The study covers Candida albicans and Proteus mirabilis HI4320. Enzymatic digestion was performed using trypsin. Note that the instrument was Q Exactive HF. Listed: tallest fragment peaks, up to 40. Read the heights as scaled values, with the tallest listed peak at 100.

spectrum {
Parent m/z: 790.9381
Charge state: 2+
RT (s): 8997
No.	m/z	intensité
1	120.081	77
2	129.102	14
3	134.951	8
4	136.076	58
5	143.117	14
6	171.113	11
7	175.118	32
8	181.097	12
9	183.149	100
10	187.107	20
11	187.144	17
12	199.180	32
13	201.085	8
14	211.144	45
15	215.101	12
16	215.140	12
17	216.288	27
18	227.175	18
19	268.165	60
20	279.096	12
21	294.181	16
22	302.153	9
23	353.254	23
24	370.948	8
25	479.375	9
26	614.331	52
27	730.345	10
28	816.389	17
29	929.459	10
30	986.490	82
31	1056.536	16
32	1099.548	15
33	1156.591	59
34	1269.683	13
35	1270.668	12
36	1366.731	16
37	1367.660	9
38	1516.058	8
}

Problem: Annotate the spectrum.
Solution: 175.12 is y1 +R, 614.33 is y4 +YYI, 816.39 is y6 +SD, 929.46 is y7 +I, 986.49 is y8 +G, 1156.59 is y10 +GI, 1269.68 is y11 +L, 1366.73 is y12 +P, 215.14 is b2 +LT, 294.18 is b3-H2O, 187.14 is a2, 268.17 is int PLG, 136.08 is immonium Y

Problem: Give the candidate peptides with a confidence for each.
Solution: LTPLGIGISDYYIR, high

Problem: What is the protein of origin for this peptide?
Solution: Chromosome partition protein (mukF, B4ET37, Proteus mirabilis), residues 103 to 116.